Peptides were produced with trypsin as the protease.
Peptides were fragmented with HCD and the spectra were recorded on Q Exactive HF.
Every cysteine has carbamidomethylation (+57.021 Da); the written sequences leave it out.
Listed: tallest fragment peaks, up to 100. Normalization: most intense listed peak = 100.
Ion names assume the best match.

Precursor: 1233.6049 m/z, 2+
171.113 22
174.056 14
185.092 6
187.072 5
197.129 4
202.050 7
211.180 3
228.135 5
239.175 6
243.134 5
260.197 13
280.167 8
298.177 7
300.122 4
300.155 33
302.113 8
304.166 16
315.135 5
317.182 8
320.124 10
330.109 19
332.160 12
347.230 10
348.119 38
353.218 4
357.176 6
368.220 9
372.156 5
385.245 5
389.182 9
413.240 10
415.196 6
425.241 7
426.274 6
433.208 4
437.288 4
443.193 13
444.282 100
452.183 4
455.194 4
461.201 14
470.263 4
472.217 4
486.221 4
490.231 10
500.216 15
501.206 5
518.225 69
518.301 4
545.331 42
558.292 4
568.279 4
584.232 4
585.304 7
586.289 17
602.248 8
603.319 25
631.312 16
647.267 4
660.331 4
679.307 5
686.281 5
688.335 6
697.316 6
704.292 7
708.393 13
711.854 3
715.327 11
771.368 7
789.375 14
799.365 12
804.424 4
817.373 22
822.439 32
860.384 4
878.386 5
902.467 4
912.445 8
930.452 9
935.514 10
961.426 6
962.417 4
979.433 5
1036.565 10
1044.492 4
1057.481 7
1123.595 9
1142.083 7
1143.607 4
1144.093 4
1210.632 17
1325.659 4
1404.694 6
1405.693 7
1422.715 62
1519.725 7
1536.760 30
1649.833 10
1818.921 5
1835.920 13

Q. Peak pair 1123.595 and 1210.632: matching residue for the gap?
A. A difference of 87.037 is observed; it matches serine (S), residue mass 87.032.

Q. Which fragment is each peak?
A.
- 171.113: b2
- 185.092: int. PS
- 187.072: int. GE
- 228.135: int. IN
- 243.134: int. LE
- 260.197: y2
- 280.167: int. PSL-H2O
- 298.177: int. PSL
- 300.122: int. PDS
- 300.155: b3
- 304.166: int. W(+31.99)I-CO
- 320.124: int. EW(+31.99)-CO
- 330.109: int. EW(+31.99)-H2O
- 332.160: int. W(+31.99)I
- 347.230: y3
- 348.119: int. EW(+31.99)
- 357.176: int. EIN
- 389.182: int. W(+31.99)IG
- 413.240: int. IGEI
- 426.274: y4-H2O
- 443.193: int. LEW(+31.99)-H2O
- 444.282: y4
- 461.201: int. LEW(+31.99)
- 490.231: a4
- 500.216: b4-H2O
- 518.225: b4
- 545.331: y5
- 603.319: a5
- 631.312: b5
- 660.331: a6
- 688.335: b6
- 708.393: y6
- 711.854: y13++
- 789.375: a7
- 799.365: b7-H2O
- 804.424: y7-H2O
- 817.373: b7
- 822.439: y7
- 902.467: a8
- 912.445: b8-H2O
- 930.452: b8
- 935.514: y8
- 1036.565: y9
- 1044.492: b9
- 1123.595: y10
- 1210.632: y11
- 1325.659: y12
- 1404.694: y13-H2O
- 1405.693: y13-NH3
- 1422.715: y13
- 1519.725: y14-NH3
- 1536.760: y14
- 1649.833: y15
- 1835.920: y17

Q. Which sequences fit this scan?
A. GLEW(+31.99)IGEINPDSSTINYTPSLK - 90%